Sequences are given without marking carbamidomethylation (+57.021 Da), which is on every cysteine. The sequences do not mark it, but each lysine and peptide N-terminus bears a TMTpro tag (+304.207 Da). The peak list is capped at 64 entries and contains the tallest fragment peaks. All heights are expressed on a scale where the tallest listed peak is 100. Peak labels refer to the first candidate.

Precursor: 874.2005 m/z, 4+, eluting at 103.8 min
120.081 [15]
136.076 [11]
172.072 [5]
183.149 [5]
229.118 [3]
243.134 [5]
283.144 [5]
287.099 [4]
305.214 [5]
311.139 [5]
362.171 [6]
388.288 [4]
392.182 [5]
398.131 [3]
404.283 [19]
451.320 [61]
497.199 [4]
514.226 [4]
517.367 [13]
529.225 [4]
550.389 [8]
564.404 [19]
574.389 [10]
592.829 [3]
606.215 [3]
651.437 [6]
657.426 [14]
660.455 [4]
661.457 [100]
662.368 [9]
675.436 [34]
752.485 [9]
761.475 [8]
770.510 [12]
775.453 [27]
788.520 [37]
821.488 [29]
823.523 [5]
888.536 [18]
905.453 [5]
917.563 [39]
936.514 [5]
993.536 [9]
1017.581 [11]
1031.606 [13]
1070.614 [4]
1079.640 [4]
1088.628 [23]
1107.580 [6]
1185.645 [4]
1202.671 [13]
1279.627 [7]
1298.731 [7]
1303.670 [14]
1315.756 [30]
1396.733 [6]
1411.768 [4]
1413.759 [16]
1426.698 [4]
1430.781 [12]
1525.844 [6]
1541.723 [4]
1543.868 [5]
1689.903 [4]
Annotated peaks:
y3 661.457
y1 451.320
b6 917.563
b5 788.520
b4 675.436
b10 1315.756
y4 821.488
b8 1088.628
b1 404.283
y2 564.404
b11-NH3 1413.759
immonium F 120.081
b4-H2O 657.426
b7 1031.606
b9 1202.671
b2 517.367
b11 1430.781
b5-H2O 770.510
immonium Y 136.076
b3 574.389
y6 993.536
b10-NH3 1298.731
y9 1279.627
y7 1107.580
b12-H2O 1525.844
internal FVD 362.171
y5 936.514
internal NG 172.072
internal YF 311.139
internal YF-CO 283.144
internal LE 243.134
intact tag 305.214
b12 1543.868
internal DLY 392.182
y10 1426.698
internal GDN 287.099
b8-H2O 1070.614
y11 1541.723
b13-NH3 1689.903
b9-NH3 1185.645
internal LD 229.118
Best match: VLGTLENGNLDLYFVDFGDNGDCPLK
How sure: confident
Modified residues: only the fixed ones
Elemental formula: C144[13C]14H243N33[15N]4O49S
Error: -0.1 ppm
Matched intensity: 79%
From protein: Tudor and KH domain-containing protein (Tdrkh, A6K2Q7)
Residues: 375-400
Observed mass: 3492.773 Da
Residues the ladder does not order: Y13-V15, G18-D19

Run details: Organism(s): Rattus norvegicus. Sample details: material: hippocampus; time: aged (70 weeks old at start); tmt mix: ethanol gavage and water gavage rats; fraction: 3. Protein cleavage by trypsin. The data come from Q Exactive HF.